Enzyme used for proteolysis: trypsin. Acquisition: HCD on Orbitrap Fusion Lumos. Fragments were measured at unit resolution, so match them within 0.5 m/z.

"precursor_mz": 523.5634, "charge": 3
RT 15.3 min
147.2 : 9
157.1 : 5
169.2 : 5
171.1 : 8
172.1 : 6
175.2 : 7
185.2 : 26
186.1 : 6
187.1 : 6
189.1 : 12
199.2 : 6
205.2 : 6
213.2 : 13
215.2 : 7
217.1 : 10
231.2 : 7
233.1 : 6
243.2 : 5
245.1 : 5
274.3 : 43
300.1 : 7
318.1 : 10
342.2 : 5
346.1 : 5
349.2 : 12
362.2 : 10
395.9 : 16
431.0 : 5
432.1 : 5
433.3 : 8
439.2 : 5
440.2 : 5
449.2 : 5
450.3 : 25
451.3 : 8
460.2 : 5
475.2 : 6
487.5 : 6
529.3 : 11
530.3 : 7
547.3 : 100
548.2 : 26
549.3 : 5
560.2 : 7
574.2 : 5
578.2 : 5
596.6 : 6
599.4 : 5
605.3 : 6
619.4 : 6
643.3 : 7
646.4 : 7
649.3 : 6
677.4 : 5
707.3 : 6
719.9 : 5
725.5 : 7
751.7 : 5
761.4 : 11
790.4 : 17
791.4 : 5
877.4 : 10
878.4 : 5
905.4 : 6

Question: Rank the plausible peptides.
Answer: SETMETEDVPTSSR, very strong, 99%

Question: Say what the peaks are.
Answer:
  547.3 y5+
  274.3 y5++
  548.2 y5+ isotope
  450.3 y4+
  790.4 b7-H2O+
  395.9 b7-H2O++
  349.2 y3+
  189.1 a2+
  529.3 y5-H2O+
  761.4 y7+
  318.1 b3+
  217.1 b2+
  451.3 y4+ isotope
  300.1 b3-H2O+
  175.2 y1+
  646.4 y6+
  791.4 b7-H2O+ isotope
  449.2 b4+
  578.2 b5+
  245.1 y2-NH3+
  157.1 y1-H2O+

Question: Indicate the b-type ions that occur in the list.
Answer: b2, b3, b4 and b5.